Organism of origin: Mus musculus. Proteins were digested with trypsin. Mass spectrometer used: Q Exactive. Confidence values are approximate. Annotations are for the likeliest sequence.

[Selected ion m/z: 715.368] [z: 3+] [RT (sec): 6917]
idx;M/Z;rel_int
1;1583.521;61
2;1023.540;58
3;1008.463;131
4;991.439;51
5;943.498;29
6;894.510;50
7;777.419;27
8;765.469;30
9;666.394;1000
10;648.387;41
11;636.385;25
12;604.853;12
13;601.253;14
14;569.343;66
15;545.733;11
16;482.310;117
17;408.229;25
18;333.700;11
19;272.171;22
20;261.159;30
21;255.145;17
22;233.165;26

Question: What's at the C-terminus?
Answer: Arginine [R].

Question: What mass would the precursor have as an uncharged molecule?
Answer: 2143.082 Da, the result of (m/z minus 1.00728) times 3.

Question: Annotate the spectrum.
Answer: 666.394 (y6); 1008.463 (b8); 482.310 (y4); 569.343 (y5); 1023.540 (y9); 991.439 (b8-NH3); 894.510 (y8); 648.387 (y6-H2O); 765.469 (y7); 261.159 (b2); 233.165 (a2); 408.229 (b3); 272.171 (y2); 255.145 (y2-NH3); 333.700 (y6^2)

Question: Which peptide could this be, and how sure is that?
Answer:
* FLFLEDNELEEVPSPLPR [very strong]

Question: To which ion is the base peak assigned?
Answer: The ion observed at m/z 666.394 is y6. It represents the last 6 residues (PSPLPR), charge 1+.